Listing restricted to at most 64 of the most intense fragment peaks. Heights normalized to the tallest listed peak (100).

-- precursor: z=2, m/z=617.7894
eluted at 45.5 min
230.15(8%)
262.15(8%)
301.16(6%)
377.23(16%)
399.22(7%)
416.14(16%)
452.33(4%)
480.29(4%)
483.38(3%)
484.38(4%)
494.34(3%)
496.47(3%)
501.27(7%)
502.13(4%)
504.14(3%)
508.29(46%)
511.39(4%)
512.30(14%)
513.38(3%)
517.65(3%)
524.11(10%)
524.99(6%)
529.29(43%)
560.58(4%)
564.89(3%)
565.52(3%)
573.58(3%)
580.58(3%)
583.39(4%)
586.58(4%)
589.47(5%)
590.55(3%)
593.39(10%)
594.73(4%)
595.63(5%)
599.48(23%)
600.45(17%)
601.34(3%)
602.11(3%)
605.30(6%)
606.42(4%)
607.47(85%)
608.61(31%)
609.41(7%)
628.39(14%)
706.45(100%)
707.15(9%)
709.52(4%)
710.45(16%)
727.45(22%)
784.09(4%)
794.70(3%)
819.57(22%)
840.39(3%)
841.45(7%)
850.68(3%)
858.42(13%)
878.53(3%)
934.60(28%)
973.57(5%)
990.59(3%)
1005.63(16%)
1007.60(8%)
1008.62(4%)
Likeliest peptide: DNADIVVMDSR
Confidence: 0.99
Runners-up: nothing close
Theoretical neutral mass: 1233.5660 Da
Matched intensity: 73%
Bonds covered: 8 of 10
Protein: MacB-like periplasmic core domain (SAMN02745229_00489, A0A1M5T4Y0)
Location: 323-333
Protein's organism: Butyrivibrio fibrisolvens
Precursor neutral mass: 1233.564 Da
Labelled peaks:
262.15: y2
377.23: y3
508.29: y4
607.47: y5
706.45: y6
819.57: y7
934.60: y8
1005.63: y9
230.15: b2
301.16: b3
416.14: b4
529.29: b5
628.39: b6
727.45: b7
858.42: b8
973.57: b9
399.22: b4-NH3
511.39: b5-H2O
512.30: b5-NH3
709.52: b7-H2O
710.45: b7-NH3
840.39: b8-H2O
841.45: b8-NH3
501.27: a5
513.38: b5-NH3 isotope
608.61: y5 isotope

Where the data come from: Conditions of this sample: medium: YCFA medium. The proteins had been digested by trypsin. The fragments were produced by CID. MS2 resolution: low (0.5 m/z tolerance).